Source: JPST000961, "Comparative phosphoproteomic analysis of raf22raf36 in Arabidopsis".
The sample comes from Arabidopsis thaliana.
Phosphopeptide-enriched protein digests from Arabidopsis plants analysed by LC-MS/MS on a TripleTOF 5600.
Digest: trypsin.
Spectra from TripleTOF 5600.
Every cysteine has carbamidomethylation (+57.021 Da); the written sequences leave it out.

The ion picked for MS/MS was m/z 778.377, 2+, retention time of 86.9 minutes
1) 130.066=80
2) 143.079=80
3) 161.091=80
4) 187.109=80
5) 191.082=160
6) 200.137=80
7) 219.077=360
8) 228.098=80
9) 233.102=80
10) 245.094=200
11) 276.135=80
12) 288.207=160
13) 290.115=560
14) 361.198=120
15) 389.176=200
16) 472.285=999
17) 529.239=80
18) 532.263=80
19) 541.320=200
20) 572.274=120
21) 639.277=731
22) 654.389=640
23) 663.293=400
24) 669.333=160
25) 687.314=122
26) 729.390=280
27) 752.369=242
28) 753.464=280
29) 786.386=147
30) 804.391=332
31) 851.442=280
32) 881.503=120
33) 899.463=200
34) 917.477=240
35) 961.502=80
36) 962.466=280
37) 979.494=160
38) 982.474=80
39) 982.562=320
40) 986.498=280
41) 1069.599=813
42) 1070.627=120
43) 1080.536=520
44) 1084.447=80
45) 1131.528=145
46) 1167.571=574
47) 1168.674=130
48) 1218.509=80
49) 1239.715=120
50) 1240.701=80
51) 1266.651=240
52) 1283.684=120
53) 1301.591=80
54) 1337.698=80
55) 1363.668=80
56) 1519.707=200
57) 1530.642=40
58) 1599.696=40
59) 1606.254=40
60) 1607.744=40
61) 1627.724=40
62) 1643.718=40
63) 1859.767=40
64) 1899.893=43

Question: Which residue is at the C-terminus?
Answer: Arginine (R).

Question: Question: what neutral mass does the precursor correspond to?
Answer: The calculation (m/z − 1.00728) × 2 returns 1554.739 Da.

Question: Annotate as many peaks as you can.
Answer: 288.21 y2; 472.29 y4; 639.28 y5; 752.37 y6; 851.44 y7; 979.49 y8; 1080.54 y9; 1167.57 y10; 1266.65 y11; 1337.70 y12; 669.33 y12²⁺; 219.08 b2; 290.12 b3; 804.39 b8; 917.48 b9; 541.32 y5-H3PO4; 654.39 y6-H3PO4; 753.46 y7-H3PO4; 881.50 y8-H3PO4; 961.50 y8-H2O; 962.47 y8-NH3; 982.56 y9-H3PO4; 532.26 y9-NH3²⁺; 1069.60 y10-H3PO4; 1168.67 y11-H3PO4; 1239.72 y12-H3PO4; 687.31 b7-H2O; 786.39 b8-H2O; 899.46 b9-H2O; 986.50 b10-H3PO4; 1283.68 b13-H3PO4; 191.08 a2; 729.39 parent-H3PO4²⁺; 187.11 internal VS

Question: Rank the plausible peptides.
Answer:
  SMAVSTQVLS[Phospho]PSLR: confident, 98%

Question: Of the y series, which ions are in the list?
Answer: y2, y4, y5, y6, y7, y8, y9, y10, y11 and y12.

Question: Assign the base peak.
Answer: The peak at m/z 472.285 is assigned to y4, which represents the last 4 residues (PSLR), charge 1+.

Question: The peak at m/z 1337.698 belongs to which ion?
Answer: Ion y12 is the peak at m/z 1337.698: the last 12 residues (AVSTQVLSPSLR), charge 1+.